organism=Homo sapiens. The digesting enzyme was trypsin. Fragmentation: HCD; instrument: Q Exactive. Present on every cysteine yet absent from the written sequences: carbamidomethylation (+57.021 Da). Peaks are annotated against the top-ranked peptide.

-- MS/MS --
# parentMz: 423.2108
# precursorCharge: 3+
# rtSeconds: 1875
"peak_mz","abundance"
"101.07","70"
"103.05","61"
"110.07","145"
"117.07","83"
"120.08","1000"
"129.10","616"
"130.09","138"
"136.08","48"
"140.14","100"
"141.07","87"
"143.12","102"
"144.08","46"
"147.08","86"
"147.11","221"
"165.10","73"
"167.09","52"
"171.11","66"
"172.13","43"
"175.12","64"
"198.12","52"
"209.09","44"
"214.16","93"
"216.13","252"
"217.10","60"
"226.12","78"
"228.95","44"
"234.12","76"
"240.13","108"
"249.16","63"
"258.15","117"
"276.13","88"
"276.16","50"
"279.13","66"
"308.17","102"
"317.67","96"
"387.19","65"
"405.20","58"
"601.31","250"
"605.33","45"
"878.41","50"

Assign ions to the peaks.
147.11 -> y1 +K, 276.16 -> y2 +E, 317.67 -> y5^2 +TKE, 878.41 -> y7 +ED, 129.10 -> y1-18, 130.09 -> y1-17, 258.15 -> y2-18, 387.19 -> y3-18, 234.12 -> a2, 120.08 -> F immonium

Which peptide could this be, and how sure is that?
FNKEDTKEEK
Confidence: 99%

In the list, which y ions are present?
y1, y2, y5 and y7.

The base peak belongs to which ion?
That's F immonium at m/z 120.08, in other words the immonium ion of phenylalanine.

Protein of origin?
Serpin B3 (SERPINB3, P29508), residues 190 to 199.

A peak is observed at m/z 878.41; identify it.
m/z 878.41 is y7: the last 7 residues (EDTKEEK), charge 1+.